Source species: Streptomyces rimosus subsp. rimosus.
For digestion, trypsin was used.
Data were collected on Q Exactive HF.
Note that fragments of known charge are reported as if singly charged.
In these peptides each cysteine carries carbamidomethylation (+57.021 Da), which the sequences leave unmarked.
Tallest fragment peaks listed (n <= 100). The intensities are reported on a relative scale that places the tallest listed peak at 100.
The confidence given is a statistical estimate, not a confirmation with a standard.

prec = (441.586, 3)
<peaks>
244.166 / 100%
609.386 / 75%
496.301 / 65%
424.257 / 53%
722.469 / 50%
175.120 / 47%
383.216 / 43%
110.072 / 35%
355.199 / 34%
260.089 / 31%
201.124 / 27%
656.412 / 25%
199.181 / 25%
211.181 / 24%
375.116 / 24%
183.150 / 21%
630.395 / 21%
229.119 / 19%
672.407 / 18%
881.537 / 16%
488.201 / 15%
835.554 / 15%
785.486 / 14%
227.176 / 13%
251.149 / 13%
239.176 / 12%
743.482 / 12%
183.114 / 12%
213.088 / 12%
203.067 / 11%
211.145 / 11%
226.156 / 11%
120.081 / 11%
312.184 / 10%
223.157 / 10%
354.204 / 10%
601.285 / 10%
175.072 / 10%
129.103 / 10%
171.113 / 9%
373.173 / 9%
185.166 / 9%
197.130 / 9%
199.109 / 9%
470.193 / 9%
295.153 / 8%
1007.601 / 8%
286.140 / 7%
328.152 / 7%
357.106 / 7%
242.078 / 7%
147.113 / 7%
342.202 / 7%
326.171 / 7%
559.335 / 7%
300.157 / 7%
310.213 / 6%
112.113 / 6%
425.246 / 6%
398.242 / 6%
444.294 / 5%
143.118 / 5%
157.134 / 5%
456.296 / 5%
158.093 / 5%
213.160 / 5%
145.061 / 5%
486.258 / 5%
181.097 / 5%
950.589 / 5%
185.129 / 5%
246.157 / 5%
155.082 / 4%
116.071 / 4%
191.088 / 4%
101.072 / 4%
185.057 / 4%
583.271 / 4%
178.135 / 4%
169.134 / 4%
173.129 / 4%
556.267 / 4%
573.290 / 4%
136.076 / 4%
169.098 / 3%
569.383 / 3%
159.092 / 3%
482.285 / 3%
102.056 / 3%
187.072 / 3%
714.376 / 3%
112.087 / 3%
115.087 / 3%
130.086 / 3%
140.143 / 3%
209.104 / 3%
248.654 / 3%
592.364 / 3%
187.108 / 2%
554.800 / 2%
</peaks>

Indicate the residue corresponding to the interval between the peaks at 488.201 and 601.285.
The match is leucine or isoleucine (L/I): gap 113.084, residue mass 113.084.

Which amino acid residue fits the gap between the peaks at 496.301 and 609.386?
Observed difference: 113.085. Matching residue: leucine or isoleucine (L/I). Residue mass: 113.084.

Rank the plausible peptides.
#1 IDSGDLLLLAHR: 99%

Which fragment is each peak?
110.072 (H immonium) | 112.087 (R-NH3 immonium) | 158.093 (y1-NH3+) | 175.120 (y1+) | 201.124 (a2+) | 229.119 (b2+) | 242.078 (int(DSG-H2O)) | 248.654 (y4++) | 260.089 (int(DSG)) | 286.140 (int(GDL)) | 295.153 (y2-NH3+) | 342.202 (int(DLL)) | 373.173 (b4+) | 375.116 (int(DSGD)) | 383.216 (y3+) | 470.193 (b5-H2O+) | 488.201 (b5+) | 496.301 (y4+) | 573.290 (a6+) | 583.271 (b6-H2O+) | 592.364 (y5-NH3+) | 601.285 (b6+) | 609.386 (y5+) | 714.376 (b7+) | 722.469 (y6+) | 835.554 (y7+) | 950.589 (y8+) | 1007.601 (y9+)

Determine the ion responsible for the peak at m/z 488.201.
The ion b5+ accounts for m/z 488.201: the first 5 residues (IDSGD), charge 1+.

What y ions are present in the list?
y1, y3, y4, y5, y6, y7, y8 and y9.

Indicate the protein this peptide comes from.
Nicotinate phosphoribosyltransferase (pncB1, A0ABY3Z7S7), residues 262 to 273.